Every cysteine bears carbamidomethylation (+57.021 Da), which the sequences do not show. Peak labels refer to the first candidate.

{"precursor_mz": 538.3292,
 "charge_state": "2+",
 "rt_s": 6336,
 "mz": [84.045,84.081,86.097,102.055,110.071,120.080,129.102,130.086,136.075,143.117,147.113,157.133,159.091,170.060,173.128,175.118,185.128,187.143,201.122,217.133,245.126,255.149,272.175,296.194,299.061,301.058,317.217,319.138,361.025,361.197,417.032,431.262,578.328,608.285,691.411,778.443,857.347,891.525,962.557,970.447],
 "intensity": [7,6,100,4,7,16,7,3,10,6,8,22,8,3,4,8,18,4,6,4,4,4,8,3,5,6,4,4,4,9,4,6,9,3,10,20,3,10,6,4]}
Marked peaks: 147.113 [y1 +K]; 317.217 [y3 +GI]; 431.262 [y4 +N]; 578.328 [y5 +F]; 691.411 [y6 +I]; 778.443 [y7 +S]; 891.525 [y8 +L]; 962.557 [y9 +A]; 185.128 [b2 +LA]; 129.102 [y1-H2O]; 130.086 [y1-NH3]; 157.133 [a2]; 173.128 [internal LS-CO]; 201.122 [internal LS]; 319.138 [internal FNG]; 84.081 [imm K-NH3]; 86.097 [imm L/I]; 120.080 [imm F]
Candidate sequences:
1. LALSIFNGIK (prob. 99%)
Modified residues: none
Precursor error: +0.1 ppm
Bond coverage: 8 of 9
Measured neutral mass: 1074.644 Da

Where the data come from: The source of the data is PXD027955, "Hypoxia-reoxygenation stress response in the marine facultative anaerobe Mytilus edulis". The sample is from Mytilus edulis. The sample: material: digestive gland mitochondria; extract: phosphoprotein enrichment; treatment: hypoxia-reoxygenation (10 min anoxia, 15 min reoxygenation). enzyme=trypsin. Note that the instrument was Q Exactive.